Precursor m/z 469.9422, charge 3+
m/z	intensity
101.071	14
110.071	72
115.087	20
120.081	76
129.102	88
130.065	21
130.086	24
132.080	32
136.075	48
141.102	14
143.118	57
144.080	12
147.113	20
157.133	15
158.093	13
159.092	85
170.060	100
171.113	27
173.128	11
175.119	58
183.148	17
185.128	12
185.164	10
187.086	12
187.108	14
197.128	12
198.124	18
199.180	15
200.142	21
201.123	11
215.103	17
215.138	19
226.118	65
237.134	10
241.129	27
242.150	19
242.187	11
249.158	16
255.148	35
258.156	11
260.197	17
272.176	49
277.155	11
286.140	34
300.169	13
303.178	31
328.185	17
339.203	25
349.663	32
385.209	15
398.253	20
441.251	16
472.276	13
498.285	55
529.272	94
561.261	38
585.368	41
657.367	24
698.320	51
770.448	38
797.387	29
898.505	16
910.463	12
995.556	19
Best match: WLLPQLKPEQR
How sure: 99%
Chemical formula: C66H106N18O16
Precursor error: +1.0 ppm
Matched intensity: 29%
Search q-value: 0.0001
From protein: Uncharacterized ABC transporter permease YbbP (ybbP, P77504)
Position in protein: 212-222
Species: Escherichia coli
Fragment assignments: 529.272 y4, 159.092 immonium W, 175.119 y1, 498.285 y8^2+, 272.176 a2, 770.448 y6, 303.178 y2, 339.203 LPQ internal, 657.367 y5, 995.556 y8, 898.505 y7, 441.251 y7-NH3^2+, 101.071 immonium Q, 300.169 b2, 158.093 y1-NH3

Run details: The sample analysed here came from Escherichia coli. Digested with trypsin. The fragmentation method was HCD, and the measurements were made on Q Exactive.